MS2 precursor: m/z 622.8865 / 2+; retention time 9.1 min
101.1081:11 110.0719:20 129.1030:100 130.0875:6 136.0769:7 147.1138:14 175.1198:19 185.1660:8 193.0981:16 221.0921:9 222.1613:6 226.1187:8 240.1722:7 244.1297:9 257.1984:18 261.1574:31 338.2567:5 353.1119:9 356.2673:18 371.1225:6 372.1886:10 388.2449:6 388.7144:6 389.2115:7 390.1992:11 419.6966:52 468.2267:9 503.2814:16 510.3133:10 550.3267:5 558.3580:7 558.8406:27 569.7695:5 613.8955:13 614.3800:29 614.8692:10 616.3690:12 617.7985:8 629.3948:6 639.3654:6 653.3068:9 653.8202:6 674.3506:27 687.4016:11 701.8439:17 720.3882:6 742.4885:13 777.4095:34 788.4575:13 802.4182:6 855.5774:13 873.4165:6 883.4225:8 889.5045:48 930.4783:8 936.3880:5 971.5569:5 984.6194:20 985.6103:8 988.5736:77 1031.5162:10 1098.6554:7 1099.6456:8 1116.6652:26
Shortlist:
1. KKVTTALLENK, probability 0.99
Formula: C55H101N15O17 | Protein match: UPF0251 protein DEACI_1021 (DEACI_1021, A0A8S0W262) | Residues: 76-86 | Protein's organism: Acididesulfobacillus acetoxydans | Order not shown by the fragments: none
Fragment ions: {"a1": 101.1081, "y1-H2O": 129.1030, "y1-NH3": 130.0875, "y1": 147.1138, "b2-NH3": 240.1722, "y2-NH3": 244.1297, "b2": 257.1984, "y2": 261.1574, "b3-H2O": 338.2567, "b3": 356.2673, "y3-H2O": 372.1886, "y3": 390.1992, "y4": 503.2814, "y10-NH3++": 550.3267, "b5": 558.3580, "y10++": 558.8406, "prec-NH3++": 614.3800, "y5": 616.3690, "b6": 629.3948, "y6": 687.4016, "b7": 742.4885, "y7": 788.4575, "b8": 855.5774, "y8": 889.5045, "y9-NH3": 971.5569, "b9": 984.6194, "y9": 988.5736, "b10": 1098.6554, "y10-NH3": 1099.6456, "y10": 1116.6652}

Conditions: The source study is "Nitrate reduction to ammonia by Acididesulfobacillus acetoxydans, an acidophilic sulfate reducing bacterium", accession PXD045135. The sample analysed here came from Acididesulfobacillus acetoxydans. Recorded for this sample: strain: DSM 29876; material: cells; medium: anoxic basal medium with glycerol and yeast extract; time: mid-exponential phase; treatment: sulfate as electron acceptor (20 mM sulfate). The protein sample was treated with trypsin for digestion. Acquisition details: instrument Orbitrap Exploris 480, fragmentation HCD.